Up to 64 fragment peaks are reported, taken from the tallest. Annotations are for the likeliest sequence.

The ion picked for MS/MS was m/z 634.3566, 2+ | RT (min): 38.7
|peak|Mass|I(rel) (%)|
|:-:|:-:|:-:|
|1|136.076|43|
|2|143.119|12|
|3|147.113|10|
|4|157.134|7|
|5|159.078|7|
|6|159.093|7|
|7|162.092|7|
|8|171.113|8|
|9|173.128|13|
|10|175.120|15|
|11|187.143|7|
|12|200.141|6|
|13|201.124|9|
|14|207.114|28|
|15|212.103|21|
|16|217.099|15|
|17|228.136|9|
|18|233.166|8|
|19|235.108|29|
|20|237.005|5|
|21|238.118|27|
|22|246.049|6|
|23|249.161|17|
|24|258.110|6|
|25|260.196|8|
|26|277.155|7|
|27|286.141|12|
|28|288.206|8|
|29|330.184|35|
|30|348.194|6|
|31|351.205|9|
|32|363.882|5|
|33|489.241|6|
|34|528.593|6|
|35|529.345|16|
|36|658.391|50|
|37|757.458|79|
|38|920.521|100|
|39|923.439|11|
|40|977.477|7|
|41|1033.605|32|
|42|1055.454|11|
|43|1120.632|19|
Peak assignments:
* 175.120 = y1
* 288.206 = y2
* 529.345 = y4
* 658.391 = y5
* 757.458 = y6
* 920.521 = y7
* 1033.605 = y8
* 1120.632 = y9
* 235.108 = b2
* 348.194 = b3
* 217.099 = b2-H2O
* 330.184 = b3-H2O
* 207.114 = a2
* 173.128 = int. SL-CO
* 201.124 = int. SL
* 249.161 = int. LY-CO
* 258.110 = int. EQ
* 277.155 = int. LY
* 136.076 = immonium Y
Candidate peptides:
  FSLYVEQLIR | high
PTMs: none
Formula: C60H94N14O16
Theoretical neutral mass: 1266.6972 Da
Precursor error: +1.1 ppm
Explained intensity: 70%

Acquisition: The sample: organism: Plasmodium falciparum; strain: NF54; extract: streptavidin pull-down of biotinylated proteins; method: nanoLC-MS/MS Orbitrap Exploris 480 DDA positive mode. Proteolytic enzyme: trypsin. Method used for fragmentation: HCD.